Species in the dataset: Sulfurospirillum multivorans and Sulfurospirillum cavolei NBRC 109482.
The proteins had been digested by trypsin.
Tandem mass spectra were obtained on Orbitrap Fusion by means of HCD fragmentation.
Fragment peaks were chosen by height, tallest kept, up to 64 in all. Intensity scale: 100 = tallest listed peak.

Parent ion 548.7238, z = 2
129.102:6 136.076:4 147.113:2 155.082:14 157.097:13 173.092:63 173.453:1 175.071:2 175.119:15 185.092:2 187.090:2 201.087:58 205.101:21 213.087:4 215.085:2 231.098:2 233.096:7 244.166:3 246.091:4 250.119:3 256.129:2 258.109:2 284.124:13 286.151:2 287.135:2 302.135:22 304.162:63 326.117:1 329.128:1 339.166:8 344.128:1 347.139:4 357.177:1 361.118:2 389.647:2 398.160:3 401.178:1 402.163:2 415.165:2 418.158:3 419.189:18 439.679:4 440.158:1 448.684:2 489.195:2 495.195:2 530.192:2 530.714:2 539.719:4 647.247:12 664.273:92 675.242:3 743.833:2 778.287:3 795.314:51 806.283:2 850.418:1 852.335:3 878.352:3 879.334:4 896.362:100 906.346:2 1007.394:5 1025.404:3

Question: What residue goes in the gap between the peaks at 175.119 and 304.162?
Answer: Delta = 129.043; match: glutamate (E) (residue mass 129.043).

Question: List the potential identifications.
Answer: AETMNMDER [near certain, 99%]

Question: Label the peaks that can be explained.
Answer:
y(7): 896.36
y(5): 664.27
y(2): 304.16
a(2): 173.09
b(2): 201.09
y(6): 795.31
b(3): 302.14
TM-CO internal: 205.10
y(3): 419.19
y(1): 175.12
b(3)-H2O: 284.12
y(5)-NH3: 647.25
TM internal: 233.10
y(8)-H2O: 1007.39
y(7)-H2O++: 439.68
MN internal: 246.09
ET-H2O internal: 213.09
TMN internal: 347.14
prec-H2O++: 539.72
y(7)-NH3: 879.33
y(7)-H2O: 878.35
y(6)-NH3: 778.29
y(8): 1025.40
y(6)++: 398.16
TM-H2O internal: 215.09
y(2)-H2O: 286.15
ET internal: 231.10
y(3)-NH3: 402.16
y(7)++: 448.68
y(2)-NH3: 287.14
b(4)-H2O: 415.17
b(5)-NH3: 530.19
y(6)-NH3++: 389.65
NMD internal: 361.12
TMN-H2O internal: 329.13
y(3)-H2O: 401.18

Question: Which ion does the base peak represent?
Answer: m/z 896.362 is assigned as y(7), that is, the last 7 residues (TMNMDER), charge 1+.

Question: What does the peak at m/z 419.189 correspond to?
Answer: Ion y(3) is the peak at m/z 419.189: the last 3 residues (DER), charge 1+.

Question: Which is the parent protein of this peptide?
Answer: Lipopolysaccharide biosynthesis protein RffA (rffA, A0AA86DYR3, Sulfurospirillum multivorans), residues 102 to 110.

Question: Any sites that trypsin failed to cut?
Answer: The peptide contains none.